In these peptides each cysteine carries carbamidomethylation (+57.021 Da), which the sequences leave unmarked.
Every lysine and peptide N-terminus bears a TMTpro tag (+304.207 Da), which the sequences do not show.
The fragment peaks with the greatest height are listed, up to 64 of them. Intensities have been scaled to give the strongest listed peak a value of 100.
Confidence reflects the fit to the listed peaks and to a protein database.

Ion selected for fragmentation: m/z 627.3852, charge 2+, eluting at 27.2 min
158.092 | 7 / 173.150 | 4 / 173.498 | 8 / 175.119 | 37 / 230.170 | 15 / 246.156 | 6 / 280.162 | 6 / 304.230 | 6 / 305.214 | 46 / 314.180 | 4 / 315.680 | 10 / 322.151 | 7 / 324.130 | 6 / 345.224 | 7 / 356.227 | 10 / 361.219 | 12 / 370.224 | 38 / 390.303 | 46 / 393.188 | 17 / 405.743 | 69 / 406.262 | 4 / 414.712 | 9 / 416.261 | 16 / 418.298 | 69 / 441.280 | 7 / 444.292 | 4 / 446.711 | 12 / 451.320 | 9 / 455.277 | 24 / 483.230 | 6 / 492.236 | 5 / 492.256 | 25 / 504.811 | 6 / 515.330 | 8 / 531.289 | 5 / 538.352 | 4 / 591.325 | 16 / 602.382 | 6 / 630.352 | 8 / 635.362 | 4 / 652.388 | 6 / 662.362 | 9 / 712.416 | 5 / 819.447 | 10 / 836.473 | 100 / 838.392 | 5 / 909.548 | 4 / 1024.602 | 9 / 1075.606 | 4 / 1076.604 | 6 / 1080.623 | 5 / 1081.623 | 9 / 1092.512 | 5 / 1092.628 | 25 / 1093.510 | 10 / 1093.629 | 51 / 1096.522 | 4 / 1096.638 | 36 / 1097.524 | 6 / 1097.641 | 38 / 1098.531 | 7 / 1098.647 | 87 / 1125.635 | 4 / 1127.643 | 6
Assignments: 175.119 -> y1 +R; 246.156 -> y2 +A; 345.224 -> y3 +V; 444.292 -> y4 +V; 515.330 -> y5 +A; 652.388 -> y6 +H; 836.473 -> y8 +PS; 418.298 -> b1 +I; 602.382 -> b3 +PS; 370.224 -> b4²⁺ +H; 405.743 -> b5²⁺ +A; 909.548 -> b6 +V; 455.277 -> b6²⁺; 504.811 -> b7²⁺ +V; 158.092 -> y1-NH3; 635.362 -> y6-NH3; 819.447 -> y8-NH3; 361.219 -> b4-H2O²⁺; 390.303 -> a1; 322.151 -> internal-PSH; 393.188 -> internal-PSHA; 492.256 -> internal-PSHAV; 591.325 -> internal-PSHAVV; 305.214 -> cleaved tag
First choice: IPSHAVVAR (0.99)
Modified residues: only the fixed ones
Elemental formula: C50[13C]7H97N15[15N]2O14
Precursor mass error: -1.4 ppm
Explained intensity: 54%
Cleavages seen: 7 of 8
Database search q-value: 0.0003
Residues whose order the peaks leave open: P2-S3

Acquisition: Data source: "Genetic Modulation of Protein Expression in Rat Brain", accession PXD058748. Source organism: Rattus norvegicus. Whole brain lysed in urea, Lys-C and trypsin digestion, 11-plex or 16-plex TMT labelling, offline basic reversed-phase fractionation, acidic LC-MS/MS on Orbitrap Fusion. Conditions of this sample: material: whole brain. enzyme=trypsin. Recorded with HCD fragmentation (instrument: Orbitrap Fusion).